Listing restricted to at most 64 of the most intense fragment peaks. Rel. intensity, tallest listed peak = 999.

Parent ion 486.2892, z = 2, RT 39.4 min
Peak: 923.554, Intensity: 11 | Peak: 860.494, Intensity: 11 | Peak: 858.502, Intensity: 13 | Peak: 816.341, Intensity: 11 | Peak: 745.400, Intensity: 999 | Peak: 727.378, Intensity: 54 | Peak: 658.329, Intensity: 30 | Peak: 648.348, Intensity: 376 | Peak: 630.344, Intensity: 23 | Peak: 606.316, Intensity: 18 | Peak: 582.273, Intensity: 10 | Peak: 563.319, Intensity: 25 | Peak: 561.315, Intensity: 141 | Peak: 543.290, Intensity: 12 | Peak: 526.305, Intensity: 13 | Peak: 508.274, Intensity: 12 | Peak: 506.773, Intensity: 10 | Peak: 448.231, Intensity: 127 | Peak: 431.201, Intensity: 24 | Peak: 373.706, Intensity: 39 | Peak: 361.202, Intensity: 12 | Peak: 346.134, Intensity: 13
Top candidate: ILPSISWR (high, 99%)
Modifications: none; Chemical formula: C46H74N12O11; Matched intensity: 85%; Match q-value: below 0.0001; Species: Flavobacterium johnsoniae
Fragment ions:
Peak: 923.554, Intensity: 11 <none> | Peak: 860.494, Intensity: 11 <none> | Peak: 858.502, Intensity: 13 <none> | Peak: 816.341, Intensity: 11 <none> | Peak: 745.400, Intensity: 999 <y6> | Peak: 727.378, Intensity: 54 <none> | Peak: 658.329, Intensity: 30 <none> | Peak: 648.348, Intensity: 376 <y5> | Peak: 630.344, Intensity: 23 <none> | Peak: 606.316, Intensity: 18 <none> | Peak: 582.273, Intensity: 10 <none> | Peak: 563.319, Intensity: 25 <none> | Peak: 561.315, Intensity: 141 <y4> | Peak: 543.290, Intensity: 12 <none> | Peak: 526.305, Intensity: 13 <none> | Peak: 508.274, Intensity: 12 <none> | Peak: 506.773, Intensity: 10 <none> | Peak: 448.231, Intensity: 127 <y3> | Peak: 431.201, Intensity: 24 <y3-NH3> | Peak: 373.706, Intensity: 39 <none> | Peak: 361.202, Intensity: 12 <y2> | Peak: 346.134, Intensity: 13 <none>

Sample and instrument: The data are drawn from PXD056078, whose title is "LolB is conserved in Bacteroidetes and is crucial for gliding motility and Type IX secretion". The sample derives from Flavobacterium johnsoniae. Membranes pelleted by ultracentrifugation, inner membrane solubilized with N-lauroylsarcosine; FASP trypsin digestion; nanoElute2 60 min gradient, C18 25 cm column; timsTOF Pro PASEF; PEAKS label-free quantification. The peptides come from proteins digested with trypsin. Mass spectrometer: timsTOF Pro.